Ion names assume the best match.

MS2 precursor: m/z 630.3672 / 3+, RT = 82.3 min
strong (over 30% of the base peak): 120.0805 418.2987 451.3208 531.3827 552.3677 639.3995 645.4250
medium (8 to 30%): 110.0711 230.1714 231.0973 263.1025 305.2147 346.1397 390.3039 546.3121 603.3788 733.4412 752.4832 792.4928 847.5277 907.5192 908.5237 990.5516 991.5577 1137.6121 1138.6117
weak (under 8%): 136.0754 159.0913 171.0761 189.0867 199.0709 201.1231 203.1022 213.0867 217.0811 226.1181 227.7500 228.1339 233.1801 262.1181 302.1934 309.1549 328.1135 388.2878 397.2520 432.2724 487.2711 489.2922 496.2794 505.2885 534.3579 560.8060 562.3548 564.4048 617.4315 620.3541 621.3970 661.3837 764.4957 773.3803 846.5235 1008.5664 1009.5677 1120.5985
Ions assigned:
- 451.3208: y(1)+ +K[TMTpro]
- 552.3677: y(2)+ +T
- 639.3995: y(3)+ +S
- 752.4832: y(4)+ +L
- 418.2987: b(1)+ +[TMTpro]-L
- 531.3827: b(2)+ +L
- 645.4250: b(3)+ +N
- 792.4928: b(4)+ +F
- 907.5192: b(5)+ +D
- 1008.5664: b(6)+ +T
- 1137.6121: b(7)+ +E
- 534.3579: y(2)-H2O+
- 990.5516: b(6)-H2O+
- 390.3039: a(1)+
- 617.4315: a(3)+
- 764.4957: a(4)+
- 171.0761: ST-H2O internal
- 189.0867: ST internal
- 199.0709: DT-H2O internal
- 201.1231: LS internal
- 203.1022: TE-CO internal
- 213.0867: TE-H2O internal
- 217.0811: DT internal
- 228.1339: LN internal
- 231.0973: TE internal
- 262.1181: NF internal
- 263.1025: FD internal
- 120.0805: immonium F
- 305.2147: intact tag
- 908.5237: b(5)+ iso1
- 1009.5677: b(6)+ iso1
Matches:
* [TMTpro]-LLNFDTELSTK[TMTpro]	99%
Modified residues: a TMTpro tag on the N-terminus and a TMTpro tag on K11 | Molecular formula: C73[13C]14H143N15[15N]4O26 | Bonds covered: 10 of 10 | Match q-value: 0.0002 | Protein match: E3 ubiquitin-protein ligase RNF213 (RNF213, Q63HN8) | Protein's organism: Homo sapiens | Observed mass: 1888.080 Da | Order not fixed by the main ion series: none

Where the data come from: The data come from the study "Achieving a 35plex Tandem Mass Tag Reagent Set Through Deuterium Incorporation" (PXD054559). Biological source: Homo sapiens. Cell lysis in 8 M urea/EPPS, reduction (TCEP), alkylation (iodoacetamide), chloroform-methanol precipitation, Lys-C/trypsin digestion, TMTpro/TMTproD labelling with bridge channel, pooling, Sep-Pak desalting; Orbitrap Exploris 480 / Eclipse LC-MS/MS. The sample: material: cells. Protease used: trypsin. Fragmentation method: HCD.